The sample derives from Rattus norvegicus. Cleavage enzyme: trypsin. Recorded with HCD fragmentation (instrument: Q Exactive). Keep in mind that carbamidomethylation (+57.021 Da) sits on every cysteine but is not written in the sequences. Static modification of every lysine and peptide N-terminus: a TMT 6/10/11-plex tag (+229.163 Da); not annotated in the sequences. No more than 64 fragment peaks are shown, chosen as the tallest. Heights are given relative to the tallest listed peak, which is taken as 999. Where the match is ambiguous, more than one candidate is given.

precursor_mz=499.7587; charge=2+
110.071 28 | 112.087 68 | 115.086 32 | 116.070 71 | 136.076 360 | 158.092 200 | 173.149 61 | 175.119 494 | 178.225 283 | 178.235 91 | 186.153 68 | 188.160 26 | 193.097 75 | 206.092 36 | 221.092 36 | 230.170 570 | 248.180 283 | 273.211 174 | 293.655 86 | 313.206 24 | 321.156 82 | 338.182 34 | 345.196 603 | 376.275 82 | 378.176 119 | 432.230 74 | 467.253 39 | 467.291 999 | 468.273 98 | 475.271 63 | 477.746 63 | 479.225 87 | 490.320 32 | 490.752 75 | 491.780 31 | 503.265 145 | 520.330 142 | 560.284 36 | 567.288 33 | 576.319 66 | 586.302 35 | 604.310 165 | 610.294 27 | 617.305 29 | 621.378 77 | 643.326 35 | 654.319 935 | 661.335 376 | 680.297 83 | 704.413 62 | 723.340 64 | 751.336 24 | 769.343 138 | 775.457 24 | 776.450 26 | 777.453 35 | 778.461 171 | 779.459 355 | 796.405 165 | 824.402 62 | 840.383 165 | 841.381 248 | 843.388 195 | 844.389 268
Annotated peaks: {"175.119": "y1", "338.182": "y2", "567.288": "y5", "654.319": "y6", "345.196": "b1", "432.230": "b2", "503.265": "b3", "604.310": "b4", "661.335": "b5", "824.402": "b6", "158.092": "y1-17", "321.156": "y2-17", "378.176": "y3-17", "479.225": "y4-17", "586.302": "b4-18", "643.326": "b5-18", "475.271": "a3", "576.319": "a4", "796.405": "a6", "490.752": "p-18^2+", "193.097": "GY-28 internal", "221.092": "GY internal", "112.087": "immonium R-17", "136.076": "immonium Y", "230.170": "tag ion"}
Peptide call: N(deam)SATGYR [confident]
Modified residues: deamidation on N1; Chemical formula: C39[13C]4H68N11[15N]O15; Calculated mass: 997.5032 Da; Matched intensity: 51%; Bonds covered: 6 of 6; Residues whose order the peaks leave open: none